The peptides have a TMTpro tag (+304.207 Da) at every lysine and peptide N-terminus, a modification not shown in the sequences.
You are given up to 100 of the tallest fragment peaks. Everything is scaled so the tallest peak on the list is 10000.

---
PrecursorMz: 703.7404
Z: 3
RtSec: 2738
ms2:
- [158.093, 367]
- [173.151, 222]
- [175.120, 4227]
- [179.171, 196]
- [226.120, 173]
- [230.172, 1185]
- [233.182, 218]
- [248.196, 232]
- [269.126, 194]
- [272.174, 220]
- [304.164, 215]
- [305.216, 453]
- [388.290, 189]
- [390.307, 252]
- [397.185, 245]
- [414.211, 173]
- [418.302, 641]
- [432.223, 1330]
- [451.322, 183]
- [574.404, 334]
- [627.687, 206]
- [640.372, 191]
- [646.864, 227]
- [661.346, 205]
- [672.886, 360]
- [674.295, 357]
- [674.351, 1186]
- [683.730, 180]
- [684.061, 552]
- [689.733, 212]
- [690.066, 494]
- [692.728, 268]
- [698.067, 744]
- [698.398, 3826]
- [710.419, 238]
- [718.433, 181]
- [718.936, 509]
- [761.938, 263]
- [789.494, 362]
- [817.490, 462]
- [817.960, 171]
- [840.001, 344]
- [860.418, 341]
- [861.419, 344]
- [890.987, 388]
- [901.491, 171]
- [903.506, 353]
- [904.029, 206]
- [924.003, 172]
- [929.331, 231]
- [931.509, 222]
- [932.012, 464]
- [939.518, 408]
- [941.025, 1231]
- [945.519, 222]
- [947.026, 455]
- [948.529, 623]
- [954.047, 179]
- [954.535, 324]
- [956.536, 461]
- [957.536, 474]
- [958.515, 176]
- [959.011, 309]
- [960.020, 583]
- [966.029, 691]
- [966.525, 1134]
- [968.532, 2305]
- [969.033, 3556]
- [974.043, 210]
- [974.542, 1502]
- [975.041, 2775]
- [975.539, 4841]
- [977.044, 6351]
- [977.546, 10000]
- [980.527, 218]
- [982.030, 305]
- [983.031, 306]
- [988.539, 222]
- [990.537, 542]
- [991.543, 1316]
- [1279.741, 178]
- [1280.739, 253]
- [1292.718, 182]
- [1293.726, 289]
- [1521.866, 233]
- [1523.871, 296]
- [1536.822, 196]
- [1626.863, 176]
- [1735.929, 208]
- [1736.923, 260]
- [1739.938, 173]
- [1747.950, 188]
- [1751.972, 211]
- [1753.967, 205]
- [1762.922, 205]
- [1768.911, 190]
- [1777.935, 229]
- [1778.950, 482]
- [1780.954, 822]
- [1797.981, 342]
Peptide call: IRNEKGEIEQER
P(correct): 0.99
Molecular formula: C77[13C]14H155N23[15N]4O29 | Precursor mass error: +7.5 ppm | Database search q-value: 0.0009 | Neutral mass: 2108.199 Da | Order taken from the database: N3-E4, G6-E7, I8-E9
Assigned peaks: y_1-NH3 158.093 | y_1 175.120 | y_2 304.164 | tag ion 305.216 | a_1 390.307 | y_3-H2O 414.211 | b_1 418.302 | y_3 432.223 | b_2 574.404 | y_8 2+ 646.864 | y_5 674.351 | p-NH3 3+ 698.067 | b_7 2+ 718.433 | a_4 789.494 | b_4 817.490 | y_7 860.418 | y_7 isotope 861.419 | y_8 1292.718 | y_8 isotope 1293.726

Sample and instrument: The sample was prepared from Mus musculus. Experimental condition: run type: fraction series; material: cerebellum; fraction: 64. Digestion: trypsin. MS instrument: Orbitrap Exploris 480 | fragmentation: HCD.